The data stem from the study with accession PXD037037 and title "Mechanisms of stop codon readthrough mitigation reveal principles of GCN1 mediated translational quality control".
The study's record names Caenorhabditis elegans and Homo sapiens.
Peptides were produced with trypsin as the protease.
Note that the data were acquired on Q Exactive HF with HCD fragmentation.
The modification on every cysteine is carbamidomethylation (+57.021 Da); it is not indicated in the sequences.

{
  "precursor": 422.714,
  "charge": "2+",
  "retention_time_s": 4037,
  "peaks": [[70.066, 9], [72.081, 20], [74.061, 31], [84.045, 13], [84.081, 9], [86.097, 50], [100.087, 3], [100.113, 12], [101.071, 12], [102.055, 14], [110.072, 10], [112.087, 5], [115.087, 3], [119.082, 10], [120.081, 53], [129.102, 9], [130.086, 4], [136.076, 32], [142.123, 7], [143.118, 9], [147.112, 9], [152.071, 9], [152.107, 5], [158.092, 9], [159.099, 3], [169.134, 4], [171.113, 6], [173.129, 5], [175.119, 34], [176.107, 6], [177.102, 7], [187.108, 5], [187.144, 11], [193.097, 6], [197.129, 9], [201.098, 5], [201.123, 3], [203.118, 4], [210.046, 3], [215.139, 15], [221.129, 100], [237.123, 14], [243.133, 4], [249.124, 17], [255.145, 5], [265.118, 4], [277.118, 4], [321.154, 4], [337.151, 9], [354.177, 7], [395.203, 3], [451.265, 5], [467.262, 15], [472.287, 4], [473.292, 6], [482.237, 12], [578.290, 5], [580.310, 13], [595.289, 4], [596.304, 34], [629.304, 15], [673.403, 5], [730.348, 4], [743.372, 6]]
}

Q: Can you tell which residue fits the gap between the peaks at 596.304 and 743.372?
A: Observed 147.068, residue mass 147.068, matched to phenylalanine (F).

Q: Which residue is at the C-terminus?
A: K, lysine.

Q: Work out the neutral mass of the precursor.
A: Evaluating 2 × (m/z − 1.00728) gives 843.413 Da.

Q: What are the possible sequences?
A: TFNSTFK - 0.85 or something else - 0.15

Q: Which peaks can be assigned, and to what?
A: {"147.112": "y1", "596.304": "y5", "743.372": "y6", "249.124": "b2", "129.102": "y1-18", "130.086": "y1-17", "578.290": "y5-18", "74.061": "a1", "221.129": "a2", "84.081": "imm K-17", "120.081": "imm F"}
Probable second peptide in the scan: LTFSYGR (2+, m/z 422.22): y1 175.119, b2 215.139, y3 395.203, y4 482.237, y5 629.304, y6 730.348